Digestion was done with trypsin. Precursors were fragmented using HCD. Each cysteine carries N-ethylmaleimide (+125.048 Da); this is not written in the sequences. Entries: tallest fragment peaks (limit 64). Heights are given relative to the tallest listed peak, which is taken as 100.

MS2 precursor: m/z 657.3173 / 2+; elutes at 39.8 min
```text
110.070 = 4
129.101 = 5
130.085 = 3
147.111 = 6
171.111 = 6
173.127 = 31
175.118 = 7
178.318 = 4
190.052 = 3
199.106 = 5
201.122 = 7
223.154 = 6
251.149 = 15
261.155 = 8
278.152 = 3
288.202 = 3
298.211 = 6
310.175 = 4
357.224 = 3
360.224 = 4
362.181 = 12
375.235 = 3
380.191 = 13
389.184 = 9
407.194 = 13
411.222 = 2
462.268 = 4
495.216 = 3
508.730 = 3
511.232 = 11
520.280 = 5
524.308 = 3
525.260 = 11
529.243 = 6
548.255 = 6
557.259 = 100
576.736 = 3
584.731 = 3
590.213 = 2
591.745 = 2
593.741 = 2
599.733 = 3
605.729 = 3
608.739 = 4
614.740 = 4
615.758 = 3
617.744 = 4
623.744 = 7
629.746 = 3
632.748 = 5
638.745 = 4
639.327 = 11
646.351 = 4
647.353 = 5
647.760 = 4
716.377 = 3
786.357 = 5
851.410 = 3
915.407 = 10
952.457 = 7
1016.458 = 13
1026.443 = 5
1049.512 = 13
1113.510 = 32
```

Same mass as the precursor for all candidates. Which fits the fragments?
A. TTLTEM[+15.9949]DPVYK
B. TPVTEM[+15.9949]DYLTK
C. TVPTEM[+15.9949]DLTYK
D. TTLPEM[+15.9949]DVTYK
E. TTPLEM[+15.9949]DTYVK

Candidate C.

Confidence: almost certain, 99%
Fragment assignments: y1 147.111, y2 310.175, y3 411.222, y4 524.308, y5 639.327, y6 786.357, y7 915.407, y8 1016.458, y8^2 508.730, y9 1113.510, y9^2 557.259, b2 201.122, y1-H2O 129.101, y1-NH3 130.085, y7-CH4SO 851.410, y8-CH4SO 952.457, y9-CH4SO 1049.512, y9-CH4SO^2 525.260, y9-H2O^2 548.255, a2 173.127, int. PT-CO 171.111, int. PT 199.106, int. PTEM[+15.9949]D 590.213